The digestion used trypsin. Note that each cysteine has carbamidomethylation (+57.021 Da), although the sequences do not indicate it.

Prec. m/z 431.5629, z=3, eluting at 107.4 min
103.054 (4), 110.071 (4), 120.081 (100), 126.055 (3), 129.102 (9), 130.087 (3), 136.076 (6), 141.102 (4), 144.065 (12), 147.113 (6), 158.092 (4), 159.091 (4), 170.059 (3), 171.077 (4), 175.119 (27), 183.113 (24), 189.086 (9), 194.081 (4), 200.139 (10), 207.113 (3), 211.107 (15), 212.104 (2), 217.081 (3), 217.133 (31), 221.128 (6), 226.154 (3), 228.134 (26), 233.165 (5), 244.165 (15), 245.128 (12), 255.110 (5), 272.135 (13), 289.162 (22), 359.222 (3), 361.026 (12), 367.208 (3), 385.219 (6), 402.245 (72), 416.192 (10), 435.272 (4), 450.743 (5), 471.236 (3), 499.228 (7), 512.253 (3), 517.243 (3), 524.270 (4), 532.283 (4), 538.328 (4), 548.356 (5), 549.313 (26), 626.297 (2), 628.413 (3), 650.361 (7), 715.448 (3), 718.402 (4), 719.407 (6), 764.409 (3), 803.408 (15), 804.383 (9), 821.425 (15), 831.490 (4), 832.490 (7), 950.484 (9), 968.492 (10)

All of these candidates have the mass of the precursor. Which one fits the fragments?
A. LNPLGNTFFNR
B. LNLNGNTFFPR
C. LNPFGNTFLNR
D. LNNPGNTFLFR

Pick C, LNPFGNTFLNR. Matched fragment ions of the b and y series: 4 for A, 2 for B, 9 for C and 3 for D.

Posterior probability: 0.99
Fragment assignments: 120.081 Imm-F, 158.092 y1-NH3, 175.119 y1, 200.139 a2, 211.107 b2-NH3, 212.104 NP internal, 217.133 PF-CO internal, 228.134 b2, 245.128 PF internal, 272.135 y2-NH3, 289.162 y2, 385.219 y3-NH3, 402.245 y3, 416.192 NPFG internal, 512.253 b5-NH3, 517.243 PFGNT internal, 524.270 y9-H2O++, 532.283 y4-NH3, 549.313 y4, 626.297 b6-NH3, 650.361 y5, 764.409 y6, 803.408 y7-H2O, 821.425 y7, 950.484 y8-H2O, 968.492 y8